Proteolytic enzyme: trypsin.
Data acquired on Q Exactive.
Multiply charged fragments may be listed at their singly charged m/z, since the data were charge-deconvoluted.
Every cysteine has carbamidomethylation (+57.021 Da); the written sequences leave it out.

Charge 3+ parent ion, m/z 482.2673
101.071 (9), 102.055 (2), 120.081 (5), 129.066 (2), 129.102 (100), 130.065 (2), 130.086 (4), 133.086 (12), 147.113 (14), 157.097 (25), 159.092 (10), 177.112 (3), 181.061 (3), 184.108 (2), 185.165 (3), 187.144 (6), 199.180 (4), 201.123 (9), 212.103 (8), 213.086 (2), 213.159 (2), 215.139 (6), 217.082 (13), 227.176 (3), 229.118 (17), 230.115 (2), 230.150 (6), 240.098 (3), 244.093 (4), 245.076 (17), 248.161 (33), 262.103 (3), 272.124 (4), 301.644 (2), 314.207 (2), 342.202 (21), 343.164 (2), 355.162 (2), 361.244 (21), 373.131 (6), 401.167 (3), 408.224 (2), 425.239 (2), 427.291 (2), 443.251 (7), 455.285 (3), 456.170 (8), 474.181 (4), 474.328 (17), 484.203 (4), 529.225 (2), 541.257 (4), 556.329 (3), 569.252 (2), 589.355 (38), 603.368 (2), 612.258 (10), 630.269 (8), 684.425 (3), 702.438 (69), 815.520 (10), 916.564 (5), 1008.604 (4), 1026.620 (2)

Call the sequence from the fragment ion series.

The precursor ion (m/z 482.2673, charge 3+) has a neutral mass of 1443.780 Da.

For the y series, read from the C-terminus and start from water plus a proton (19.018):
y1 147.113: +128.095 = K
y2 248.161: +101.048 = T
y3 361.244: +113.083 = L/I
y4 474.328: +113.084 = L/I
y5 589.355: +115.027 = D
y6 702.438: +113.083 = L/I
y7 815.520: +113.082 = L/I
y8 916.564: +101.044 = T
Step from the last y ion to MH+: 528.22 = a stretch that the mass alone does not identify

b series, reading in from the N-terminus, initial value a proton (1.007):
b 157.097: +156.090 = possibly R, or G + V
b 272.124: +115.027 = D
b 401.167: +129.043 = E
b 529.225: +128.058 = Q
b 630.269: +101.044 = T

What the steps support is [gap 156.090]DEQTLLDLLTK; they leave the rest open. Mass does not tell L from I, so L stands for either.

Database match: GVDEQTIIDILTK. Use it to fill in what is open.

156.090 Da is GV, whose residues add up to 156.090.
Whole peptide: calculated 1443.782 Da, measured 1443.780.

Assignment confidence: high
Peak annotations: 101.07 is imm. Q, 102.06 is imm. E, 129.10 is a(2), 130.09 is y(1)-NH3, 147.11 is y(1), 157.10 is b(2), 187.14 is internal TI-CO, 199.18 is internal II-CO, 201.12 is internal ID-CO, 212.10 is internal QT-H2O, 215.14 is internal TI, 217.08 is internal DE-CO, 227.18 is internal II, 229.12 is internal ID, 230.12 is internal QT, 230.15 is y(2)-H2O, 245.08 is internal DE, 248.16 is y(2), 272.12 is b(3), 342.20 is internal IID, 361.24 is y(3), 401.17 is b(4), 443.25 is internal TIID, 455.29 is internal IIDI, 474.18 is internal DEQT, 474.33 is y(4), 529.23 is b(5), 589.36 is y(5), 612.26 is b(6)-H2O, 630.27 is b(6), 684.43 is y(6)-H2O, 702.44 is y(6), 815.52 is y(7), 916.56 is y(8), 1026.62 is y(9)-H2O